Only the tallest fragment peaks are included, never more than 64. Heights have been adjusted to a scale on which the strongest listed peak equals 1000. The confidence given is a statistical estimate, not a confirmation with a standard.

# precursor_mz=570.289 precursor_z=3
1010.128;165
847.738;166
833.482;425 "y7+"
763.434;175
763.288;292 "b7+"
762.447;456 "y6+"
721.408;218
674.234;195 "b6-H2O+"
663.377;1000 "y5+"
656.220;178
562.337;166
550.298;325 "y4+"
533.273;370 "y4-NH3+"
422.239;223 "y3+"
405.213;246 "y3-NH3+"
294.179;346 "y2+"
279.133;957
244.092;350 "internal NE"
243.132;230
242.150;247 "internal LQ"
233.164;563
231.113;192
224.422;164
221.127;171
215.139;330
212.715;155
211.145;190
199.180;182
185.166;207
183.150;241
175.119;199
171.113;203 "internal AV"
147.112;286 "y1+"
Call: EFNEDGALAVLQQFK (0.99)
Modified residues: none
Elemental formula: C77H117N19O25
Calculated mass: 1707.8468 Da
Share of listed intensity explained: 51%
Protein: Heterogeneous nuclear ribonucleoprotein Q (SYNCRIP, O60506)
Residues: 67-81
Precursor neutral mass: 1707.845 Da

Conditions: The specimen is from Homo sapiens. The protease here was trypsin. The instrument in this experiment was Q Exactive HF. These are deconvoluted peaks, so an ion of higher charge, the precursor included, can appear at its 1+ m/z.